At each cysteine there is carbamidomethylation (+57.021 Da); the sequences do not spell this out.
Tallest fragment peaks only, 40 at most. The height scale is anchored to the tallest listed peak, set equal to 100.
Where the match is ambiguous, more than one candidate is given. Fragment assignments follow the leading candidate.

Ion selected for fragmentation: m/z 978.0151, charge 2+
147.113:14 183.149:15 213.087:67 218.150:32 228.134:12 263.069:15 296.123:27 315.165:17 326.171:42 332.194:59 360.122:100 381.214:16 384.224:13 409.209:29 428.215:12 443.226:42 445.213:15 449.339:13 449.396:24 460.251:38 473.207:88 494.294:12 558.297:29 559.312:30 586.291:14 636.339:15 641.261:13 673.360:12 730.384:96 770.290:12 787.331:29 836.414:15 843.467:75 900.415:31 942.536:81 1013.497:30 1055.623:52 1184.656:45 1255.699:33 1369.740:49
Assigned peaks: internal-PDM(+15.99) (360.12), y7 (730.38), b4 (473.21), y9 (942.54), y8 (843.47), internal-PD (213.09), y3 (332.19), y10 (1055.62), y13 (1369.74), y11 (1184.66), y4-NH3 (443.23), b3 (326.17), y4 (460.25), y12 (1255.70), y2 (218.15), b8 (900.42), b9 (1013.50), a5 (558.30), b4-CH4SO (409.21), y3-NH3 (315.17), internal-DM(+15.99) (263.07), b8-CH4SO (836.41), b6-CH4SO (636.34), a2 (183.15), a4 (445.21), b5 (586.29), y1 (147.11), internal-VLGN (384.22), internal-LNAE (428.22), y6 (673.36), internal-LN (228.13)
First choice: LPDM(+15.99)LNAEIVLGNVQNAK
Est. probability: 99%
Mass error: -1.9 ppm
Bonds covered: 14 of 17
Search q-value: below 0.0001
Protein: U5 small nuclear ribonucleoprotein 200 kDa helicase (SNRNP200, O75643)
Taxon: Homo sapiens
Order not shown by the fragments: L1-D3, N13-V14

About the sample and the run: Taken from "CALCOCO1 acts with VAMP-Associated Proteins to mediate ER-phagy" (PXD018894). The sample derives from Homo sapiens. Recorded for this sample: strain: Flp-In T-REx HEK293; material: cell lysate; genotype: stable expression of EGFP-CALCOCO1; treatment: bait: EGFP-CALCOCO1; extract: GFP immunoprecipitate. Protease used: trypsin. MS instrument: Q Exactive | fragmentation: HCD.